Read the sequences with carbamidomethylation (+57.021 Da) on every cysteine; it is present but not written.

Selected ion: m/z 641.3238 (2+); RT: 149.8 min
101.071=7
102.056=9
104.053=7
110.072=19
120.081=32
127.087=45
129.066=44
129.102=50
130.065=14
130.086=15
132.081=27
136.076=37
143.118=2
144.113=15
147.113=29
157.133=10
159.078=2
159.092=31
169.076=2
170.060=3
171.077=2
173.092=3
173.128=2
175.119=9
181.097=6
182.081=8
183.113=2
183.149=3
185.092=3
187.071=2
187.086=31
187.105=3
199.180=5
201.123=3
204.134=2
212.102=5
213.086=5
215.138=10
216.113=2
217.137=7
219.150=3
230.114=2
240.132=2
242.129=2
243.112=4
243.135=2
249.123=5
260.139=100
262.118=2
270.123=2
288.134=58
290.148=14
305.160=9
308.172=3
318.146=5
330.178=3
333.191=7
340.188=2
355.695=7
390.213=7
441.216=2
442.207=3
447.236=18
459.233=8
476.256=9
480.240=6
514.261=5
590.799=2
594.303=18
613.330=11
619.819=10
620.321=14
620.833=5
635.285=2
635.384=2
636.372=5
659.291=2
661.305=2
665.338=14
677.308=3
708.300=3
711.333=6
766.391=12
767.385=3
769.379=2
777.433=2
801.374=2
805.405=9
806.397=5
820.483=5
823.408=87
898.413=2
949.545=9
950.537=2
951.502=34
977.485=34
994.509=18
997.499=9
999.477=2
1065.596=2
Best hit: TWK[Carbamyl]GTAFGGWK - 0.50 or [Carbamyl]-TWKGTAFGGWK - 0.45
The fragments leave the site open.
Fragment assignments (first sequence):
120.081 → imm. F
129.102 → y1-H2O
130.086 → y1-NH3
147.113 → y1
159.078 → int. GT
159.092 → imm. W
173.092 → int. TA
212.102 → int. GTA-H2O
230.114 → int. GTA
260.139 → a2
262.118 → int. FGG
270.123 → b2-H2O
288.134 → b2
330.178 → int. K[Carbamyl]GT
333.191 → y2
390.213 → y3
442.207 → b3-NH3
447.236 → y4
459.233 → b3
590.799 → y10++
594.303 → y5
665.338 → y6
766.391 → y7
805.405 → y8-H2O
823.408 → y8
977.485 → y9-NH3
994.509 → y9

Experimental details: Source species: Homo sapiens. Sample details: strain: LoVo. Proteins were digested with trypsin. Peptides were fragmented with HCD.